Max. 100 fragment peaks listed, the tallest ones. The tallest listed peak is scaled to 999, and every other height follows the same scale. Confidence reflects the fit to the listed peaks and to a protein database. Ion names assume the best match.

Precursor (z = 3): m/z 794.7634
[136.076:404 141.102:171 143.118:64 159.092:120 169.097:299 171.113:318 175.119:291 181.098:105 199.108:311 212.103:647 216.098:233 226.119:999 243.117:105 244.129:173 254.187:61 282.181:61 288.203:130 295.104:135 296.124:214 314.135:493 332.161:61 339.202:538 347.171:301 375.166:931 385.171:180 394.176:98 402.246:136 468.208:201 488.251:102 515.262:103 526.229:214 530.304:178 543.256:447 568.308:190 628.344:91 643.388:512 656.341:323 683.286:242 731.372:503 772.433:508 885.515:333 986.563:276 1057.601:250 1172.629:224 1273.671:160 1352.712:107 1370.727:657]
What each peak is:
y1+ +R	175.119
y2+ +L	288.203
y3+ +N	402.246
y4+ +Q	530.304
y5+ +L	643.388
y6+ +E	772.433
y7+ +L	885.515
y8+ +T	986.563
y9+ +A	1057.601
y10+ +D	1172.629
y11+ +T	1273.671
y12+ +P	1370.727
b2+ +(cam)-VS	244.129
b5+ +LPN	568.308
b6+ +Y	731.372
y12-H2O+	1352.712
b2-H2O+	226.119
b3-H2O+	339.202
internal PA-CO	141.102
internal PA	169.097
internal PT-CO	171.113
internal PT-H2O	181.098
internal PT	199.108
internal PN	212.103
internal PAI	282.181
internal PTD-H2O	296.124
internal PTD	314.135
internal YPA	332.161
internal PNY	375.166
internal PTDA	385.171
internal LPNY	488.251
internal PNYPA	543.256
internal PNYPAI	656.341
immonium Y	136.076
Peptide: (cam)-VSLPNYPAIPTDATLELQNLR
Posterior probability: 75%
Observed mass: 2381.268 Da

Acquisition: Source species: Equus caballus. Experimental condition: material: synovial fluid; health: osteochondrosis; extract: ProteoMiner low-abundance protein enrichment, on-bead tryptic digest. Proteins were proteolysed with trypsin. Tandem mass spectra were obtained on Q Exactive.